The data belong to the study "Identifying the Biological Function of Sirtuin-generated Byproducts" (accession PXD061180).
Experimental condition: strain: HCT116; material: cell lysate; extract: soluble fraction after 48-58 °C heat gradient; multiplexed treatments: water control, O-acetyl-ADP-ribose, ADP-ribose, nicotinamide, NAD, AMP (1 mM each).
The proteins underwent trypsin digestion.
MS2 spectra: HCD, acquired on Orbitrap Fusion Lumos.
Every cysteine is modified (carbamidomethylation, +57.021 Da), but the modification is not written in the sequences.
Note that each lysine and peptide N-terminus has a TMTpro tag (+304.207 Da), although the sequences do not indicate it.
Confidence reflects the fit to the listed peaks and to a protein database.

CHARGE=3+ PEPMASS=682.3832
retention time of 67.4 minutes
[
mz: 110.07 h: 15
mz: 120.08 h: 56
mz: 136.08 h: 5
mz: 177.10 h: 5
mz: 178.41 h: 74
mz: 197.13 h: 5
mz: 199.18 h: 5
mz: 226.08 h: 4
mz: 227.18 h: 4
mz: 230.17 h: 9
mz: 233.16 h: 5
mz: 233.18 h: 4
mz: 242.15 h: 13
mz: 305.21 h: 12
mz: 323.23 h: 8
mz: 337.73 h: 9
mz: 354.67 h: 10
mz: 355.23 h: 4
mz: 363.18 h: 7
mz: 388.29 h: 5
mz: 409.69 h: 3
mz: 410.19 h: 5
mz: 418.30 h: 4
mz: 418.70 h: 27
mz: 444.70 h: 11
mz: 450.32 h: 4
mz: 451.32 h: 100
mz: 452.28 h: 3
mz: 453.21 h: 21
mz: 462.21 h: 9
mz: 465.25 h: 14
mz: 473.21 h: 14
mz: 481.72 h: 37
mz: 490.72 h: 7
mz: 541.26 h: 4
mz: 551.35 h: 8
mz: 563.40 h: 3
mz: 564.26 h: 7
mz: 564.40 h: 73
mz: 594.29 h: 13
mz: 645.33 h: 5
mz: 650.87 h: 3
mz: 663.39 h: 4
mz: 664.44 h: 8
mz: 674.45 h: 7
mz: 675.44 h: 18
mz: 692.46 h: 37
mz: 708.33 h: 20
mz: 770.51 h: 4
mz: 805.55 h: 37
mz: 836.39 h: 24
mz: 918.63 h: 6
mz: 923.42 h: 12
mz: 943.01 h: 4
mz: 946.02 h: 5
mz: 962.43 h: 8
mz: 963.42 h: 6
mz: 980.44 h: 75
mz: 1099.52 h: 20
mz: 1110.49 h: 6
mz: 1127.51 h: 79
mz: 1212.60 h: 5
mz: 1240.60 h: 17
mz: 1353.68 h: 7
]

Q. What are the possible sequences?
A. CENQSGFILQLK
Posterior probability: 0.99

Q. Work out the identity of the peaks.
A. y1 at 451.32; y2 at 564.40; y3 at 692.46; y4 at 805.55; y5 at 918.63; b1 at 465.25; b2 at 594.29; b3 at 708.33; b4 at 836.39; b5 at 923.42; b6 at 980.44; b7 at 1127.51; b8 at 1240.60; b9 at 1353.68; y3-H2O at 674.45; y3-NH3 at 675.44; b6-H2O at 962.43; b6-NH3 at 963.42; b7-NH3 at 1110.49; a7 at 1099.52; a8 at 1212.60; internal-IL-CO at 199.18; internal-IL at 227.18; internal-LQ at 242.15; internal-ILQ at 355.23; imm F at 120.08; intact tag at 305.21

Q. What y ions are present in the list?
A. y1, y2, y3, y4 and y5.

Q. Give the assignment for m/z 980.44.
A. Assignment for m/z 980.44: b6, i.e. the first 6 residues (CENQSG), charge 1+.

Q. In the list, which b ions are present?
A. b1, b2, b3, b4, b5, b6, b7, b8 and b9.

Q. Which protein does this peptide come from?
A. Microtubule-associated tumor suppressor 1 (MTUS1, Q9ULD2), residues 912 to 923.